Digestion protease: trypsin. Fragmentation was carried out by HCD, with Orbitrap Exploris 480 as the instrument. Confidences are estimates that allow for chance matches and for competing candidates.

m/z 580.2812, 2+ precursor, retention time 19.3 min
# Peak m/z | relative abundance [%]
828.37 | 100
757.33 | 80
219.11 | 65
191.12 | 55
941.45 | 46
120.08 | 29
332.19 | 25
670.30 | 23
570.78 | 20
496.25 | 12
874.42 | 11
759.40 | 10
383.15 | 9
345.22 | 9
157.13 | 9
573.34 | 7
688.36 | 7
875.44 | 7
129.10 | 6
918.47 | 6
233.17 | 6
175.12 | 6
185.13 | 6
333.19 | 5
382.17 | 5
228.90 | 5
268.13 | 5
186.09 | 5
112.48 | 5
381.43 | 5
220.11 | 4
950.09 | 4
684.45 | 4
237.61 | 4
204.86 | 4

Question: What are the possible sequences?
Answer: AFLASC[Propionamide]YASR
Probability correct: 0.90

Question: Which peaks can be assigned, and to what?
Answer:
immonium F 120.08
int(LA-CO) 157.13
y1 175.12
int(LA) 185.13
a2 191.12
b2 219.11
b3 332.19
y3 333.19
y4 496.25
y5 670.30
y6 757.33
y7 828.37
y8 941.45

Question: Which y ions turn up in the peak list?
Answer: y1, y3, y4, y5, y6, y7 and y8.

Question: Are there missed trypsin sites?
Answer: Missed sites: 0.